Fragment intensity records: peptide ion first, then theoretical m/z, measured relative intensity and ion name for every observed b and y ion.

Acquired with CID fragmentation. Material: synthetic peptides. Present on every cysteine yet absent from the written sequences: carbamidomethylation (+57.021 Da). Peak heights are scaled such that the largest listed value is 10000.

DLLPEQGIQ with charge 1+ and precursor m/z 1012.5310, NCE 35
445.241 <500>[y4] 671.336 <10000>[y6] 696.356 <900>[b6] 753.378 <1899>[b7] 784.420 <2200>[y7] 866.462 <7300>[b8] 897.504 <400>[y8]

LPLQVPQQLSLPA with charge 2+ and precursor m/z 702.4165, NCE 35
300.192 <300>[y3] 387.224 <200>[y4] 452.287 <100>[b4] 551.355 <1400>[b5] 628.366 <500>[y6] 648.408 <300>[b6] 853.478 <1200>[y8] 904.525 <300>[b8] 1017.609 <200>[b9] 1104.641 <600>[b10]
1217.725 <10000>[b11]

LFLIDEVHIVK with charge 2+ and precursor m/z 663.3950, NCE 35
246.181 <500>[y2] 261.160 <4299>[b2] 359.265 <1100>[y3] 374.244 <4099>[b3] 420.235 <200>[y7^2+] 476.777 <500>[y8^2+] 487.328 <700>[b4] 496.324 <3000>[y4] 533.319 <6899>[y9^2+] 540.808 <300>[b9^2+]
590.342 <300>[b10^2+] 595.393 <1300>[y5] 602.355 <700>[b5] 606.853 <2500>[y10^2+] 724.435 <1700>[y6] 731.397 <300>[b6] 830.466 <900>[b7] 839.462 <10000>[y7] 952.546 <6602>[y8] 967.525 <1200>[b8]
1065.630 <5298>[y9] 1080.609 <1300>[b9] 1179.677 <2300>[b10]

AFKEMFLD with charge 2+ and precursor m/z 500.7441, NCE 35
219.113 <2400>[b2] 247.129 <2700>[y2] 347.208 <900>[b3] 377.683 <400>[b6^2+] 394.197 <3201>[y3] 434.225 <10000>[b7^2+] 465.225 <700>[y7^2+] 476.250 <1100>[b4] 525.238 <500>[y4] 607.291 <4800>[b5]
654.280 <1200>[y5] 754.359 <6499>[b6] 782.375 <9302>[y6] 867.443 <6001>[b7] 929.444 <200>[y7]

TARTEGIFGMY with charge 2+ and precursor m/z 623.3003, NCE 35
182.081 <500>[y1] 313.122 <1100>[y2] 329.193 <400>[b3] 370.143 <800>[y3] 430.241 <300>[b4] 438.732 <200>[b8^2+] 467.243 <1700>[b9^2+] 517.212 <5200>[y4] 532.763 <10000>[b10^2+] 559.283 <600>[b5]
616.305 <200>[b6] 687.317 <300>[y6] 729.389 <6699>[b7] 816.360 <200>[y7] 876.457 <3401>[b8] 917.407 <400>[y8] 933.479 <2800>[b9] 1064.519 <2600>[b10] 1073.508 <100>[y9]

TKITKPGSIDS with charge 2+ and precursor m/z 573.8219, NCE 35
221.077 <300>[y2] 230.150 <3701>[b2] 343.234 <3201>[b3] 444.282 <1899>[b4] 463.787 <600>[b9^2+] 478.214 <100>[y5] 521.301 <4199>[b10^2+] 523.298 <800>[y10^2+] 703.362 <1400>[y7] 804.410 <6499>[y8]
813.483 <500>[b8] 917.494 <10000>[y9] 926.567 <500>[b9]

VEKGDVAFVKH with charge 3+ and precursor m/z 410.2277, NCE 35
156.077 <3101>[y1] 192.124 <200>[y3^2+] 229.118 <1300>[b2] 265.658 <3101>[y4^2+] 284.172 <600>[y2] 301.176 <3301>[y5^2+] 314.669 <500>[b6^2+] 350.187 <4800>[b7^2+] 357.213 <200>[b3] 383.240 <2200>[y3]
423.721 <200>[b8^2+] 436.735 <2300>[y8^2+] 473.256 <200>[b9^2+] 500.782 <10000>[y9^2+] 529.262 <2800>[b5] 530.309 <5898>[y4] 537.303 <300>[b10^2+] 565.304 <3899>[y10^2+] 601.346 <1400>[y5] 628.330 <1700>[b6]
699.367 <1500>[b7] 700.414 <700>[y6] 846.436 <1100>[b8] 872.462 <200>[y8] 945.504 <600>[b9]